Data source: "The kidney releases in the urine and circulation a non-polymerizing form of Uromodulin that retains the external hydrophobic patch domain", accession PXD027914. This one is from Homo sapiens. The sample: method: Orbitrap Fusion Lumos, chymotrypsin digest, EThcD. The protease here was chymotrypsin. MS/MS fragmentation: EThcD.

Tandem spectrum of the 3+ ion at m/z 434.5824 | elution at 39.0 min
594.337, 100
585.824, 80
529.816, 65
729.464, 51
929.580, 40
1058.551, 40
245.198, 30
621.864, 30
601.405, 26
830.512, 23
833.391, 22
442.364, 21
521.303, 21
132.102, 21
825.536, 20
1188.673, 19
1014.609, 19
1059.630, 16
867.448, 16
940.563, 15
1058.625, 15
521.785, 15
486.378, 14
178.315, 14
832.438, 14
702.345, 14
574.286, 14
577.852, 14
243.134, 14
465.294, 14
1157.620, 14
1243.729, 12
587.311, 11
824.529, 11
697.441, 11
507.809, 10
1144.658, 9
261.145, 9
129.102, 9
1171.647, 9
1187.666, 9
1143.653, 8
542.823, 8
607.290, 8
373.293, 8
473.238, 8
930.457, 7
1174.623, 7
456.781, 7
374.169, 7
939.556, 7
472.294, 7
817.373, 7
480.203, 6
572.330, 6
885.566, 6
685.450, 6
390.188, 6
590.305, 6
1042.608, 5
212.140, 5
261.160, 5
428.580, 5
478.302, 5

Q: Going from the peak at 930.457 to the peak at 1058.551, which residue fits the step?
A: The two peaks differ by 128.094; this matches lysine (K), residue mass 128.095.

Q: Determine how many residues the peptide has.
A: Peptide length = 11 residues.

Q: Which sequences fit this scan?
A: KVKIDQTVEEL
Probability: 99%

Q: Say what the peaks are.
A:
  132.102 y_1
  243.134 y_2-H2O
  245.198 c_2
  261.145 y_2
  373.293 c_3
  374.169 z_3
  390.188 y_3
  428.580 precursor-H2O³⁺
  456.781 b_8²⁺
  465.294 c_8²⁺
  473.238 z_4
  486.378 c_4
  521.303 b_9²⁺
  529.816 c_9²⁺
  574.286 z_5
  585.824 b_10²⁺
  590.305 y_5
  594.337 c_10²⁺
  601.405 c_5
  702.345 z_6
  729.464 c_6
  817.373 z_7
  830.512 c_7
  833.391 y_7
  929.580 c_8
  930.457 z_8
  1058.551 z_9
  1058.625 c_9
  1059.630 c_9 iso1
  1157.620 z_10
  1187.666 c_10

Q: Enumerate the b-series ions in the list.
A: b8, b9 and b10.

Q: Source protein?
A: Apolipoprotein A-IV (APOA4, P06727), residues 209 to 219.

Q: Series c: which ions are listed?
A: c2, c3, c4, c5, c6, c7, c8, c9 and c10.